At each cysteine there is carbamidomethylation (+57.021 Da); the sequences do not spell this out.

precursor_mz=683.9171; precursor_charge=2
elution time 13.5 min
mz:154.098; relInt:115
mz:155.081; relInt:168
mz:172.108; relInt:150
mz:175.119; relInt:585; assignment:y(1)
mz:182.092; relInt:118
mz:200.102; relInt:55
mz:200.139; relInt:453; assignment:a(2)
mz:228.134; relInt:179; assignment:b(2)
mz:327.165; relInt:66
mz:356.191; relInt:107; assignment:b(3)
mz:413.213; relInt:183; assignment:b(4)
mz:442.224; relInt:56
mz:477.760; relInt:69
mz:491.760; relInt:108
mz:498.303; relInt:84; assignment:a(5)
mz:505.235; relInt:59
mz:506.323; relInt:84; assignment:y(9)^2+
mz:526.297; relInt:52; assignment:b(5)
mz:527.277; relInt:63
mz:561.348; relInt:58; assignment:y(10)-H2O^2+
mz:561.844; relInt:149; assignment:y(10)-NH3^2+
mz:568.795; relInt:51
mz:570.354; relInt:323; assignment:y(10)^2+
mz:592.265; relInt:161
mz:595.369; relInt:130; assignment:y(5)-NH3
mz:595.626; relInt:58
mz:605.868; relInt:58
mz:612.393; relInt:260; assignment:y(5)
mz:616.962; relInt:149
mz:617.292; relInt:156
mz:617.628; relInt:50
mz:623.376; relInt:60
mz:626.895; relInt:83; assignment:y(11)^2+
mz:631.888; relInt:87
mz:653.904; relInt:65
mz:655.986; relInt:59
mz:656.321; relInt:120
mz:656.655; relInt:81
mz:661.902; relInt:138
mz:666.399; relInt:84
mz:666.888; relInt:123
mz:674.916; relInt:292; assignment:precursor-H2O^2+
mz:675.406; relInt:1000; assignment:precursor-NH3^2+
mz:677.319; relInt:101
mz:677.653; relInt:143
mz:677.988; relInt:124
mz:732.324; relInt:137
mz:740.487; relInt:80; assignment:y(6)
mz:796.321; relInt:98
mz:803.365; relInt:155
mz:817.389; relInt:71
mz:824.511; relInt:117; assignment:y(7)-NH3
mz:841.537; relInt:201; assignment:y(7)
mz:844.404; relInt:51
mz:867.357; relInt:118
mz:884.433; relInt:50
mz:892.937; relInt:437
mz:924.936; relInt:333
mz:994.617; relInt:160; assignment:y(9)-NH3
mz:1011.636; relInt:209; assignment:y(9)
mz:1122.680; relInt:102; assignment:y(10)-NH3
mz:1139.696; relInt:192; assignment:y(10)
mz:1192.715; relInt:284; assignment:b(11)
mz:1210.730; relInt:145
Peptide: NIQGITKPAIRR
ID confidence: 99%
Modifications: none; Elemental formula: C59H107N21O16; Calculated mass: 1365.8205 Da; Share of listed intensity explained: 54%; Cleavages seen: 8 of 11; Measured neutral mass: 1365.820 Da; Peptide ends: one end was not made by the enzyme; Order not fixed by the main ion series: P8-R11

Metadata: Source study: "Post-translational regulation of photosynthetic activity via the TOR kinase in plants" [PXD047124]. The biological material was derived from Nicotiana benthamiana. Protease: trypsin. Which instrument and fragmentation? Q Exactive and HCD.